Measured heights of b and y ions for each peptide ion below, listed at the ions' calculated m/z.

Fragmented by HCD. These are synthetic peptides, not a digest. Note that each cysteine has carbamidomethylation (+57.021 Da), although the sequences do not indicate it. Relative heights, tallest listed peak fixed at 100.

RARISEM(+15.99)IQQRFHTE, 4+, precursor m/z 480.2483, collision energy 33
148.060=38 "y1"
192.627=6 "b3 2+"
249.108=50 "y2"
287.485=2 "b7 3+"
292.685=2 "b5 2+"
357.206=18 "b6 2+"
386.167=4 "y3"
430.724=18 "b7 2+"
462.586=26 "b11 3+"
487.266=10 "b8 2+"
511.609=24 "b12 3+"
529.773=4 "y8 2+"
551.295=5 "b9 2+"
557.295=100 "b13 3+"
590.978=3 "b14 3+"
615.325=3 "b10 2+"
689.337=2 "y5"
766.909=3 "b12 2+"
817.395=4 "y6"

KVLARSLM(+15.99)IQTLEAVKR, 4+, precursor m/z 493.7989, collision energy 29
175.119=15 "y1"
201.645=2 "y3 2+"
228.171=6 "b2"
237.163=20 "y4 2+"
301.685=13 "y5 2+"
303.214=12 "y2"
305.853=3 "b8 3+"
343.548=2 "b9 3+"
358.227=10 "y6 2+"
384.758=3 "b7 2+"
386.234=4 "b10 3+"
402.282=20 "y3"
408.751=8 "y7 2+"
419.916=11 "b11 3+"
458.276=20 "b8 2+"
472.780=5 "y8 2+"
473.319=57 "y4"
514.818=22 "b9 2+"
520.968=2 "y13 3+"
529.322=3 "y9 2+"
544.647=8 "y14 3+"
578.847=29 "b10 2+"
582.342=80 "y15 3+"
602.362=100 "y5"
602.840=2 "y10 2+"
615.364=60 "y16 3+"
629.371=48 "b11 2+"
685.913=7 "b12 2+"
715.446=23 "y6"
750.434=8 "b13 2+"
785.953=4 "b14 2+"
816.494=28 "y7"
915.544=2 "b8"
944.552=4 "y8"
1028.629=2 "b9"

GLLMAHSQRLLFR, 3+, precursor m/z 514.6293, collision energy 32
171.113=18 "b2"
175.119=22 "y1"
284.197=16 "b3"
460.277=9 "y7 2+"
486.274=3 "b5"
528.807=25 "y8 2+"
564.325=61 "y9 2+"
629.846=100 "y10 2+"
686.388=94 "y11 2+"

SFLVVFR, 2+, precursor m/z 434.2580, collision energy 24
175.119=3 "y1"
235.108=54 "b2"
317.208=9 "y5 2+"
322.187=7 "y2"
348.192=23 "b3"
390.742=3 "y6 2+"
421.256=39 "y3"
447.260=5 "b4"
520.324=60 "y4"
633.408=100 "y5"

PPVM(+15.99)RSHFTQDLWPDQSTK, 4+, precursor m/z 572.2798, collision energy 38
147.113=41 "y1"
195.113=3 "b2"
248.160=7 "y2"
294.181=7 "b3"
335.193=12 "y3"
338.169=22 "y6 2+"
357.180=5 "b9 3+"
411.208=9 "b7 2+"
463.251=15 "y4"
535.266=8 "b9 2+"
578.278=18 "y5"
599.295=11 "b10 2+"
656.809=100 "b11 2+"
675.331=97 "y6"
684.350=7 "b6"
713.351=12 "b12 2+"
821.409=8 "b7"

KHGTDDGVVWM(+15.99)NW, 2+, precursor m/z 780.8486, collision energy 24
205.097=23 "y1"
266.161=21 "b2"
319.140=57 "y2"
424.230=8 "b4"
466.175=36 "y3"
539.257=23 "b5"
548.265=16 "b10 2+"
621.782=51 "b11 2+"
652.255=44 "y4"
654.284=29 "b6"
678.804=67 "b12 2+"
751.323=13 "y5"
810.374=40 "b8"
907.413=10 "y7"
909.442=100 "b9"
1022.440=4 "y8"
1095.522=44 "b10"
1242.557=31 "b11"
1295.536=5 "y11"

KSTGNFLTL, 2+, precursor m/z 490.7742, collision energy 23
132.102=36 "y1"
216.134=1 "b2"
233.150=76 "y2"
317.182=1 "b3"
318.161=3 "b6 2+"
346.234=3 "y3"
374.703=12 "b7 2+"
425.227=33 "b8 2+"
488.246=5 "b5"
493.302=1 "y4"
635.315=36 "b6"
748.399=100 "b7"
765.414=1 "y7"
849.446=58 "b8"

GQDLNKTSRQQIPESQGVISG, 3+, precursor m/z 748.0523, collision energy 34
163.071=100 "y2"
186.087=38 "b2"
276.155=32 "y3"
301.114=65 "b3"
414.198=12 "b4"
500.762=3 "b9 2+"
528.241=5 "b5"
564.791=5 "b10 2+"
628.821=54 "b11 2+"
685.363=92 "b12 2+"
733.889=11 "b13 2+"
757.384=5 "b7"
798.410=43 "b14 2+"
841.926=23 "b15 2+"
905.956=11 "b16 2+"
934.466=91 "b17 2+"
984.001=24 "b18 2+"
1000.517=9 "b9"
1256.634=18 "b11"
1369.718=76 "b12"
1595.814=5 "b14"

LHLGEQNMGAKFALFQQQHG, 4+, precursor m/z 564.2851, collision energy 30
213.098=66 "y2"
251.150=100 "b2"
341.157=18 "y3"
364.234=43 "b3"
396.704=17 "b7 2+"
469.215=43 "y4"
550.298=48 "b5"
597.274=52 "y5"
602.317=12 "y10 2+"
637.836=30 "y11 2+"
663.835=23 "b12 2+"
666.346=76 "y12 2+"
678.357=50 "b6"
699.353=41 "b13 2+"
731.867=28 "y13 2+"
744.342=68 "y6"
755.895=34 "b14 2+"
788.888=21 "y14 2+"
792.400=87 "b7"
857.426=27 "y7"
928.464=45 "y8"
1051.499=44 "b10"

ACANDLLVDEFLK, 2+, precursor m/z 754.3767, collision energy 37
147.113=27 "y1"
232.075=100 "b2"
260.197=32 "y2"
303.112=15 "b3"
407.265=39 "y3"
417.155=4 "b4"
532.182=7 "b5"
536.308=39 "y4"
645.266=2 "b6"
651.335=48 "y5"
750.403=47 "y6"
758.350=1 "b7"
863.487=36 "y7"
976.571=17 "y8"
1091.598=11 "y9"
1205.641=11 "y10"
1276.678=14 "y11"

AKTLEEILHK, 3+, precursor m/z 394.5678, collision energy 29
147.113=43 "y1"
200.139=36 "b2"
255.674=17 "y4 2+"
272.160=3 "b5 2+"
284.172=100 "y2"
301.187=17 "b3"
384.716=3 "y6 2+"
397.256=97 "y3"
414.271=19 "b4"
441.258=13 "y7 2+"
491.782=23 "y8 2+"
510.340=44 "y4"
543.314=24 "b5"
555.830=13 "y9 2+"
639.382=52 "y5"
672.356=17 "b6"
768.425=76 "y6"
785.440=9 "b7"
881.509=12 "y7"
982.557=5 "y8"